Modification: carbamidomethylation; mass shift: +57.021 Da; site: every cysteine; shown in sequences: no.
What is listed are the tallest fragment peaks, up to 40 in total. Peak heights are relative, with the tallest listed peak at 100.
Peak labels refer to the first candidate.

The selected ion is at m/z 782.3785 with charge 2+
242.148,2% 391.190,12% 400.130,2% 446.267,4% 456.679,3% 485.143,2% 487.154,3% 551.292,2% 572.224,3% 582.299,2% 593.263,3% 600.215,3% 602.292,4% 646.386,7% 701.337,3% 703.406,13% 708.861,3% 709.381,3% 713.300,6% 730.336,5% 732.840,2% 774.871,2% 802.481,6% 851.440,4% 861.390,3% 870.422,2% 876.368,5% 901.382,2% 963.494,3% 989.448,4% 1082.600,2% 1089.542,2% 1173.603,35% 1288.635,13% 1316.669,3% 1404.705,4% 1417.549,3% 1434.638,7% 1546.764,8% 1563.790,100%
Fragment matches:
| m/z | ion |
|---|---|
| 851.440 | y7 |
| 551.292 | y9 2+ |
| 1316.669 | y12 |
| 600.215 | b6 |
| 713.300 | b7 |
| 876.368 | b8 |
| 989.448 | b9 |
| 572.224 | a6 |
Suggested sequence: CSASGHLYILAEDK (0.90)
Formula: C67H106N18O23S
Theoretical neutral mass: 1562.7399 Da
Precursor mass error: +1.6 ppm
Explained intensity: 10%
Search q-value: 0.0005
Order not fixed by the main ion series: C1-S2, A3-G5, L10-K14

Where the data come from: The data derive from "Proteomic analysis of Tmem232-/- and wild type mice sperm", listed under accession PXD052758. Source species: Mus musculus. The sample: material: sperm from caudal epididymis; time: 8 weeks old; multiplexed genotypes: Tmem232 knockout and wild type. Cleaved with trypsin. MS instrument: timsTOF Pro. Where isotope peaks gave a fragment's charge, it was converted to its singly charged m/z.